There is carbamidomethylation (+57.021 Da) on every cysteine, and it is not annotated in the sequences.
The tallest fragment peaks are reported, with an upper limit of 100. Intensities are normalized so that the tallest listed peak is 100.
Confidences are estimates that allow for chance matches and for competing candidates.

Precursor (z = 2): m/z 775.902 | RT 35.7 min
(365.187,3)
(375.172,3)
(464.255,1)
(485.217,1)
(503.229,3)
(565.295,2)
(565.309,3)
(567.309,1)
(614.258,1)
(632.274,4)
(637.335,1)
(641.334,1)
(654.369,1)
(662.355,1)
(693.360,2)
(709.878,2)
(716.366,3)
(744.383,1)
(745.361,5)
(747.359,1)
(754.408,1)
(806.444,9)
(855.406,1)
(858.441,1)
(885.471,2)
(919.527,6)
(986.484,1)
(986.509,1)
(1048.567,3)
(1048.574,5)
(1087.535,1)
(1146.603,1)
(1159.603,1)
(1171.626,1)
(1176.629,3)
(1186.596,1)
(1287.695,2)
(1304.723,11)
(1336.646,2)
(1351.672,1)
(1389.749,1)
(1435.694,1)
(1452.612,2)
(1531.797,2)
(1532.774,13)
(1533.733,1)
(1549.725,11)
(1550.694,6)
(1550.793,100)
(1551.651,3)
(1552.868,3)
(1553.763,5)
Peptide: MDKQEILQTVSMK (almost certain, 99%)
Monoisotopic mass: 1549.7844 Da
Matched intensity: 69%
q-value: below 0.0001
Neutral mass: 1549.789 Da
Residues the ladder does not order: M1-D2, M12-K13
Assignments:
365.19	y3
464.26	y4
565.30	y5
693.36	y6
806.44	y7
919.53	y8
1048.57	y9
1176.63	y10
1304.72	y11
375.17	b3
503.23	b4
632.27	b5
745.36	b6
858.44	b7
986.51	b8
1087.54	b9
1186.60	b10
637.34	b11 2+
1159.60	y10-NH3
1287.70	y11-NH3
485.22	b4-H2O
614.26	b5-H2O
1550.79	prec

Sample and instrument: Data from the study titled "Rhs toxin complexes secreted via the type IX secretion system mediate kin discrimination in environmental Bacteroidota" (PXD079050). Sample source (organism): Chryseobacterium nematophagum. Experimental condition: material: culture supernatant (secreted proteins); time: overnight culture; extract: TCA precipitation. The digesting enzyme was trypsin. Acquired on timsTOF HT.